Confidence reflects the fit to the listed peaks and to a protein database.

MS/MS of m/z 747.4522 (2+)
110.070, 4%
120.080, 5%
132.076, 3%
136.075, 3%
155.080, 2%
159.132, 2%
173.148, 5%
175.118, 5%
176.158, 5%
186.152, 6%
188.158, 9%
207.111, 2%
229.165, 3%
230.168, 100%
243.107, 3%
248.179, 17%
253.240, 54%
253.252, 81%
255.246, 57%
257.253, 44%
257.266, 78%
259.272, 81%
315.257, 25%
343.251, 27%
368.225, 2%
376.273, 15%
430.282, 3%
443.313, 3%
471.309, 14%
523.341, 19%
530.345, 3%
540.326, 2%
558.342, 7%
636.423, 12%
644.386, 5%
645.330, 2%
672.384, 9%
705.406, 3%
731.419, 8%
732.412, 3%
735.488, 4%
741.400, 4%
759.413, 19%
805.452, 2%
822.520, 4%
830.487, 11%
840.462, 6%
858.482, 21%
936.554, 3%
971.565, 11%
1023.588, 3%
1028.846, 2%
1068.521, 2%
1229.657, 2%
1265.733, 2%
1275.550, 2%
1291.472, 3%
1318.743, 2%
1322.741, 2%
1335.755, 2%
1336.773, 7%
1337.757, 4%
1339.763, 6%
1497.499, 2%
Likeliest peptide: [+229.1629]-LQSNSVIFK[+229.1629]
Assignment confidence: 99%
PTMs: a TMT 6/10/11-plex tag on the N-terminus and a TMT 6/10/11-plex tag on K9
Formula: C63[13C]8H118N14[15N]2O18
Share of listed intensity explained: 40%
Cleavages seen: 8 of 8
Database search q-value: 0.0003
Precursor neutral mass: 1492.890 Da
Peak assignments: {"imm F": 120.080, "cleaved tag": 230.168, "a1": 315.257, "b1": 343.251, "y1": 376.273, "a2": 443.313, "b2": 471.309, "y2": 523.341, "a3": 530.345, "b3-H2O": 540.326, "b3": 558.342, "y3": 636.423, "a4": 644.386, "b4": 672.384, "a5": 731.419, "y4": 735.488, "b5-H2O": 741.400, "b5": 759.413, "y5": 822.520, "a6": 830.487, "b6-H2O": 840.462, "b6": 858.482, "y6": 936.554, "b7": 971.565, "y7": 1023.588}

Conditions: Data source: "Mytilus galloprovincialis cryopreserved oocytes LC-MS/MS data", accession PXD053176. Biological source: Mytilus galloprovincialis. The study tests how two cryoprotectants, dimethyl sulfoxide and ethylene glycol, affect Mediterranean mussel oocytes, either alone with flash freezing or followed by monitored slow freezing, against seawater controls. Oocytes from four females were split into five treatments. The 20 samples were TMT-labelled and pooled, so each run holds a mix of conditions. The sample: material: oocytes; multiplexed conditions: seawater control, DMSO 1.5 M, ethylene glycol 1.5 M, each cryoprotectant with flash freezing or monitored slow freezing; fraction: 7. Peptides were generated by digestion with trypsin. Measurements were performed with LTQ Orbitrap Elite as the instrument.